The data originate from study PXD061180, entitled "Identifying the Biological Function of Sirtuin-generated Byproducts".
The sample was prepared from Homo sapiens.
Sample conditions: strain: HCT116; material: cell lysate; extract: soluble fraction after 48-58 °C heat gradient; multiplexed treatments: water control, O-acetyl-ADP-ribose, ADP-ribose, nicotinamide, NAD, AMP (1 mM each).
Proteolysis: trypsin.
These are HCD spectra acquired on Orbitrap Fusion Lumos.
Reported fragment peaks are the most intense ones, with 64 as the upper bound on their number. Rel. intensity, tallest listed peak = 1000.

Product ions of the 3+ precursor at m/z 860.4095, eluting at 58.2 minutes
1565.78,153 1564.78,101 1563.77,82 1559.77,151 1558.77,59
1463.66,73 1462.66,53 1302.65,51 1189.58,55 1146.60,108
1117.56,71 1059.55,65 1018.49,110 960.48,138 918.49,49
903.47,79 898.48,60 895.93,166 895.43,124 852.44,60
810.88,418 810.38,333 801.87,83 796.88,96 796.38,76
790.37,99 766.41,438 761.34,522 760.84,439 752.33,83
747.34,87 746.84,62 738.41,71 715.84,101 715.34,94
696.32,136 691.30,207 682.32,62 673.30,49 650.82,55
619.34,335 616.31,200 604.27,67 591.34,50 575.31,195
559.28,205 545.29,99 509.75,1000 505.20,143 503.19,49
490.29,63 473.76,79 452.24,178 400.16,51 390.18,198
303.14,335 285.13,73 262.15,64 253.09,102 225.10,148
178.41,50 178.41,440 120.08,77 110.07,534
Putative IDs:
1. (tmtpro)-ANEFHDVNC(cam)EVVAVSVDSHF | 99%
Modified residues: a TMTpro tag on the N-terminus and carbamidomethylation on C9
Formula: C106[13C]7H168N28[15N]2O37S
Calculated monoisotopic mass: 2578.2083 Da
Precursor error: -0.6 ppm
Explained intensity: 75%
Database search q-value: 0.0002
Protein match: Thioredoxin-dependent peroxide reductase, mitochondrial (PRDX3, P30048)
Residues: 119-138
Protein's organism: Homo sapiens
Observed mass: 2578.207 Da
Cleavage: one end was not made by the enzyme
Order not shown by the fragments: A1-N2, V12-A13, H19-F20
Assigned peaks: 110.07 = imm. H, 120.08 = imm. F, 225.10 = SH internal, 253.09 = HD internal, 285.13 = y2-H2O, 303.14 = y2, 390.18 = y3, 400.16 = FHD internal, 452.24 = b5++, 490.29 = b2, 503.19 = VNC(cam)E internal, 505.20 = y4, 509.75 = b6++, 559.28 = b7++, 591.34 = a3, 604.27 = y5, 616.31 = b8++, 619.34 = b3, 673.30 = y6-H2O, 691.30 = y6, 696.32 = b9++, 738.41 = a4, 752.33 = b10-NH3++, 760.84 = b10++, 761.34 = b10++ M+1, 766.41 = b4, 790.37 = y7, 801.87 = b11-NH3++, 810.38 = b11++, 810.88 = b11++ M+1, 895.43 = b13++, 895.93 = b13++ M+1, 903.47 = b5, 960.48 = y9, 1018.49 = b6, 1059.55 = y10, 1117.56 = b7, 1462.66 = y13, 1463.66 = y13 M+1